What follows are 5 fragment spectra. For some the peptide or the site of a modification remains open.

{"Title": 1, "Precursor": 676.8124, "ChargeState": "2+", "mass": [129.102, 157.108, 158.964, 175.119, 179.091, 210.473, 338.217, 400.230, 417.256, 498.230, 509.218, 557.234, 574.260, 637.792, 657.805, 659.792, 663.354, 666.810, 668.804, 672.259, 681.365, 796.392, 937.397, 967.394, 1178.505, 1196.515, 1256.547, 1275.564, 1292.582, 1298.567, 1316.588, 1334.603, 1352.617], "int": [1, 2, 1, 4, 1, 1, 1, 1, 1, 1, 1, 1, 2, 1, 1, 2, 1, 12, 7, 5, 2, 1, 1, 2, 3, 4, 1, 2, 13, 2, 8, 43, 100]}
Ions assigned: none
Sequence: unidentified
Observed mass: 1351.610 Da

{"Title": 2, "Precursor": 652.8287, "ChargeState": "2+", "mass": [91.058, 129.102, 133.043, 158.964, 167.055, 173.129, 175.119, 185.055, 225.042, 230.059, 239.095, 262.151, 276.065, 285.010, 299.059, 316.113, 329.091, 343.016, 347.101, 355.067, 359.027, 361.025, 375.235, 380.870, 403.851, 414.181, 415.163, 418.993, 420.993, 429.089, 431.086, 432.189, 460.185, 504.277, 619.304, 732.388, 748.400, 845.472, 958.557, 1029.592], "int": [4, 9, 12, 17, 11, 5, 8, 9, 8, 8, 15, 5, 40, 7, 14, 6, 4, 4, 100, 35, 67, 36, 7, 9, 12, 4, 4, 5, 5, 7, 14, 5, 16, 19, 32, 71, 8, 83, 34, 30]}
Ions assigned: none
Sequence: none found
Observed mass: 1303.643 Da

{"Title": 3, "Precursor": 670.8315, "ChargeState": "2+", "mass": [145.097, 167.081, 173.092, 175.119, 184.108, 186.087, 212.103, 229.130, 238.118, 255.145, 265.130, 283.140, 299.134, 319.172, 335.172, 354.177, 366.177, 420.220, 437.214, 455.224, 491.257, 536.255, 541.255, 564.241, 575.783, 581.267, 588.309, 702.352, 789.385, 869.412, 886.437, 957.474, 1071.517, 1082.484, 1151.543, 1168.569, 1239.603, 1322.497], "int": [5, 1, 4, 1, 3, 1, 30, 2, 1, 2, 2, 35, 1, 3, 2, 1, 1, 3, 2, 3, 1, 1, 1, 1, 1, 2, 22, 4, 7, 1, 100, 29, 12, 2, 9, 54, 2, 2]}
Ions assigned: none
Sequence: no peptide assigned
Observed mass: 1339.648 Da

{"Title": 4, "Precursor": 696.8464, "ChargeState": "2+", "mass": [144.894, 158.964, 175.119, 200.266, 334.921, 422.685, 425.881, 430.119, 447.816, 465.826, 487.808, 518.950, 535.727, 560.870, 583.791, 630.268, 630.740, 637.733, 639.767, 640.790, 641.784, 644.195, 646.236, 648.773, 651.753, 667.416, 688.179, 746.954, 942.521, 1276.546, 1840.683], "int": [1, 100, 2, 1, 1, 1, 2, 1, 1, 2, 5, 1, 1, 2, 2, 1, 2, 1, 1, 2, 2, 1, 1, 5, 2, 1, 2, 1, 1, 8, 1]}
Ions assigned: none
Sequence: unknown
Observed mass: 1391.678 Da

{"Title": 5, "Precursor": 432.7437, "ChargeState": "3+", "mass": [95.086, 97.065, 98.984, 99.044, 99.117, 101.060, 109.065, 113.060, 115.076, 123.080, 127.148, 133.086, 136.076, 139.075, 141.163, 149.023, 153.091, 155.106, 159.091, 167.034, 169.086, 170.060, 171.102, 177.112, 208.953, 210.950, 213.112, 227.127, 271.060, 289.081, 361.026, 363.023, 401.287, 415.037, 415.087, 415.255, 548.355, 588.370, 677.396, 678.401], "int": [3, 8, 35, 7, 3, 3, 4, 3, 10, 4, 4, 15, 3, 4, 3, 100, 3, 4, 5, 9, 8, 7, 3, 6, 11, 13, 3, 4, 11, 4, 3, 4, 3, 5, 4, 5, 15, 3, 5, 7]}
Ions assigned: none
Sequence: not identified
Observed mass: 1295.209 Da

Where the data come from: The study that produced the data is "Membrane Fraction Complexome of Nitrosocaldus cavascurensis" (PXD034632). In terms of species, the sample is from Candidatus Nitrosocaldus cavascurensis. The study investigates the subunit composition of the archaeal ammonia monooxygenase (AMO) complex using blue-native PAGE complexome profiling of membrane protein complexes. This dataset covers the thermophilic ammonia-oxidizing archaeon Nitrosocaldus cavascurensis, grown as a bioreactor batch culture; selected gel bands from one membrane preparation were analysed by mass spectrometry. Proteins were digested with trypsin. The instrument used was Q Exactive HF. The software merged each recognised isotope cluster into one peak at charge 1.